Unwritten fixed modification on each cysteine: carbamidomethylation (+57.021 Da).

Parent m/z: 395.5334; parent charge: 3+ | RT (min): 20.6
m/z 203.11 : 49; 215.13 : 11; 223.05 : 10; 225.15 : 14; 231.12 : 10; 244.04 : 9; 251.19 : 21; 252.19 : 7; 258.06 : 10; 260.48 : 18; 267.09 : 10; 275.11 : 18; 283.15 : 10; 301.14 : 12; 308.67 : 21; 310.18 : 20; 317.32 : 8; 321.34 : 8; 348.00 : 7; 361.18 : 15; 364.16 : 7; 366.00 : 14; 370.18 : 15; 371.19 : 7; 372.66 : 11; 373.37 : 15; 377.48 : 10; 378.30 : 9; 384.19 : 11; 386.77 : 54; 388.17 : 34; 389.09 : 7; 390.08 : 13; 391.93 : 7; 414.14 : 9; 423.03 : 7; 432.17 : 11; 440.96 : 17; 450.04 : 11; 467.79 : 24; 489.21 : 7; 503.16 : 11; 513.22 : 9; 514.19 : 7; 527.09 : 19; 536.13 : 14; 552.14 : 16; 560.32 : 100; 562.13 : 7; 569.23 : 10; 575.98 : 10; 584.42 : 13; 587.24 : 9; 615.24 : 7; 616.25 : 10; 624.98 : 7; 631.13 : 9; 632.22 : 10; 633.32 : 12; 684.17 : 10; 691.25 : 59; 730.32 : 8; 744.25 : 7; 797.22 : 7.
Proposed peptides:
* LHHIDQMYK (prob. 99%)
PTMs: none; Chemical formula: C53H81N15O14S; Calculated mass: 1183.5808 Da; Mass error: -2.1 ppm; Protein match: Polyketide synthase PksR (pksR, O31784); Protein positions: 1257-1265; Organism: Bacillus subtilis; Precursor neutral mass: 1183.578 Da; Stretches of unproven order: L1-H2, Y8-K9
Interpreted peaks:
m/z 203.11 : 49 [n/a]; 215.13 : 11 [n/a]; 223.05 : 10 [a2]; 225.15 : 14 [n/a]; 231.12 : 10 [n/a]; 244.04 : 9 [n/a]; 251.19 : 21 [b2 or b4 2+]; 252.19 : 7 [n/a]; 258.06 : 10 [n/a]; 260.48 : 18 [n/a]; 267.09 : 10 [n/a]; 275.11 : 18 [n/a]; 283.15 : 10 [n/a]; 301.14 : 12 [n/a]; 308.67 : 21 [b5 2+]; 310.18 : 20 [y2]; 317.32 : 8 [n/a]; 321.34 : 8 [n/a]; 348.00 : 7 [n/a]; 361.18 : 15 [n/a]; 364.16 : 7 [n/a]; 366.00 : 14 [n/a]; 370.18 : 15 [b3-H2O]; 371.19 : 7 [n/a]; 372.66 : 11 [b6 2+]; 373.37 : 15 [n/a]; 377.48 : 10 [n/a]; 378.30 : 9 [n/a]; 384.19 : 11 [n/a]; 386.77 : 54 [n/a]; 388.17 : 34 [b3]; 389.09 : 7 [b3 isotope]; 390.08 : 13 [n/a]; 391.93 : 7 [n/a]; 414.14 : 9 [n/a]; 423.03 : 7 [n/a]; 432.17 : 11 [n/a]; 440.96 : 17 [n/a]; 450.04 : 11 [n/a]; 467.79 : 24 [y7 2+]; 489.21 : 7 [n/a]; 503.16 : 11 [n/a]; 513.22 : 9 [n/a]; 514.19 : 7 [n/a]; 527.09 : 19 [n/a]; 536.13 : 14 [n/a]; 552.14 : 16 [n/a]; 560.32 : 100 [n/a]; 562.13 : 7 [n/a]; 569.23 : 10 [y4]; 575.98 : 10 [n/a]; 584.42 : 13 [n/a]; 587.24 : 9 [n/a]; 615.24 : 7 [n/a]; 616.25 : 10 [b5]; 624.98 : 7 [n/a]; 631.13 : 9 [n/a]; 632.22 : 10 [n/a]; 633.32 : 12 [n/a]; 684.17 : 10 [y5]; 691.25 : 59 [n/a]; 730.32 : 8 [n/a]; 744.25 : 7 [b6]; 797.22 : 7 [y6].

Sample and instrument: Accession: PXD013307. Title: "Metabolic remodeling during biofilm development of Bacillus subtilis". Origin (species): Bacillus subtilis subsp. subtilis NCIB 3610 = ATCC 6051 = DSM 10. Digestion of the proteins employed trypsin. The experiment used HCD for fragmentation. Fragment masses are of low resolution, good to about 0.5 m/z.